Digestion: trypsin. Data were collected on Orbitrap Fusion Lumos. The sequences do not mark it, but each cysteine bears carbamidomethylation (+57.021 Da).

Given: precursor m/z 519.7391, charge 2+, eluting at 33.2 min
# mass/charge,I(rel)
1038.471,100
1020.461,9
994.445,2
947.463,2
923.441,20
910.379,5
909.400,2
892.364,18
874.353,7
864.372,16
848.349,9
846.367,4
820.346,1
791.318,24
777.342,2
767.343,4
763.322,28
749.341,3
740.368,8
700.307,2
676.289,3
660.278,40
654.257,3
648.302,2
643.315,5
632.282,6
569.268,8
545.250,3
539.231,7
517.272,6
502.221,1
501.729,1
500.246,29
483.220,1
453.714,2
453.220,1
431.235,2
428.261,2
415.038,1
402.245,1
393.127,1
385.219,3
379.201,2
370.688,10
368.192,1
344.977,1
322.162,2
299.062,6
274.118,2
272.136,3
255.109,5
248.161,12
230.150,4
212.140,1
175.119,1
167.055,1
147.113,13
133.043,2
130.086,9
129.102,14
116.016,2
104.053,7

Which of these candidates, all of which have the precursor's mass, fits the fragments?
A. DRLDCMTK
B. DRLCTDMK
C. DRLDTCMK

A

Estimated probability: 0.99
Ion assignments: Imm-M = 104.053, y1-H2O = 129.102, y1-NH3 = 130.086, Imm-C(cam) = 133.043, y1 = 147.113, y2-H2O = 230.150, y2 = 248.161, b2-NH3 = 255.109, b2 = 272.136, b3-NH3 = 368.192, y3 = 379.201, b3 = 385.219, int(CMT) = 393.127, y7-H2O(2+) = 453.220, y7-NH3(2+) = 453.714, b4-NH3 = 483.220, b4 = 500.246, y4 = 539.231, int(RLDC) = 545.250, a5 = 632.282, y5 = 654.257, b5 = 660.278, a6 = 763.322, y6 = 767.343, b6 = 791.318, a7 = 864.372, b7-H2O = 874.353, b7 = 892.364, y7 = 923.441, prec = 1038.471